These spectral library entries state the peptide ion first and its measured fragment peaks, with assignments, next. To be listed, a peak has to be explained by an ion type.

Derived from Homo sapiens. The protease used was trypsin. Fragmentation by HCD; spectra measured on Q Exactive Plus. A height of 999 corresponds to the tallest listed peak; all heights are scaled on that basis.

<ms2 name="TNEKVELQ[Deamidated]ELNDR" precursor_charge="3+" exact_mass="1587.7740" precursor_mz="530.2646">
<moz>1116.551 1017.483 888.438 814.433 775.358 757.347 701.345 687.349 684.319 646.314 628.306 622.828 572.304 554.292 517.272 456.208 404.188 387.160 357.213 345.141 290.145 243.133 216.097 215.138 199.072 175.119</moz>
<intensity>121 156 128 206 467 250 352 77 170 999 165 76 110 82 784 90 722 136 82 96 195 92 248 106 79 588</intensity>
<ion>"y9" "y8" "y7" "b7" "y6" "y6-H2O" "b6" "y11 2+" "b6-NH3" "y5" "y5-H2O" "y10 2+" "b5" "b5-H2O" "y4" "b4-NH3" "y3" "y3-NH3" "internal EKV" "b3" "y2" "internal EL" "b2" "internal EL-CO" "b2-NH3" "y1"</ion>
</ms2>
Match probability: 0.99

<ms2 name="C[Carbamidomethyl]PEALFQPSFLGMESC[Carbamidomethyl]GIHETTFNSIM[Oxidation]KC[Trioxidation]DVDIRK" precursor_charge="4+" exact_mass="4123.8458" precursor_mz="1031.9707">
<moz>1640.245 1631.735 1608.245 1591.719 1548.202 1474.667 1418.123 1389.624 1386.128 1347.635 1324.100 1259.583 1216.067 1177.534 1171.543 1136.044 1107.546 1093.831 1050.991 1024.506 1012.457 983.456 945.751 896.414 846.381 829.360 828.367 745.426 718.323 690.330 686.346 630.395 571.254 543.259 531.325 458.170 445.246 430.175 416.298 411.223 387.133 332.161 303.214 298.140</moz>
<intensity>406 104 144 101 110 215 669 142 243 103 214 218 99 169 179 116 106 667 176 141 209 110 100 392 999 107 95 165 525 165 125 232 881 275 514 798 123 90 776 113 700 203 454 202</intensity>
<ion>"y28 2+" "y28-NH3 2+" "y28-CH4SO 2+" "y27 2+" "y26 2+" "y25 2+" "y24 2+" "y23 2+" "y24-CH4SO 2+" "b12" "y22 2+" "y21 2+" "y20 2+" "b10" "y9" "y19 2+" "y9-CH4SO" "y28 3+" "y17 2+" "y8" "b9-H2O" "y25 3+" "y24 3+" "y7" "b7" "b7-NH3" "b7-H2O" "y6" "b6" "a6" "internal PEALFQ" "y5" "b5" "a5" "y4" "b4" "internal PSFL" "a4" "y3" "internal PEAL" "b3" "internal PSF" "y2" "internal PEA"</ion>
</ms2>
Match probability: 0.85

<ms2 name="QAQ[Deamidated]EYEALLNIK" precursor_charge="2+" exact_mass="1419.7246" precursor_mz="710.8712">
<moz>1292.659 1221.638 1143.516 1092.584 1029.488 963.550 916.400 803.315 800.487 701.864 671.443 600.405 487.324 441.162 440.175 374.240 364.149 329.145 312.116 311.134 293.112 260.196 259.090 241.081 228.133 200.139 200.102 183.076 182.093 172.107 147.112 136.075 130.086 129.102 102.055 101.071</moz>
<intensity>132 360 173 309 138 636 163 129 636 899 672 337 501 187 273 442 142 144 315 408 176 79 240 363 196 218 386 306 249 402 498 999 252 622 395 461</intensity>
<ion>"y11" "y10" "b10-H2O" "y9" "b9-H2O" "y8" "b8-H2O" "b7-H2O" "y7" "prec-H2O 2+" "y6" "y5" "y4" "b4-NH3" "b4-H2O" "y3" "internal YEA" "b3" "b3-NH3" "b3-H2O" "internal EY" "y2" "internal Q[Deamidated]E" "internal Q[Deamidated]E-H2O" "internal LN" "internal LN-CO" "b2" "b2-NH3" "b2-H2O" "a2" "y1" "Y immonium" "y1-NH3" "y1-H2O" "E immonium" "a1"</ion>
</ms2>
Match probability: 0.99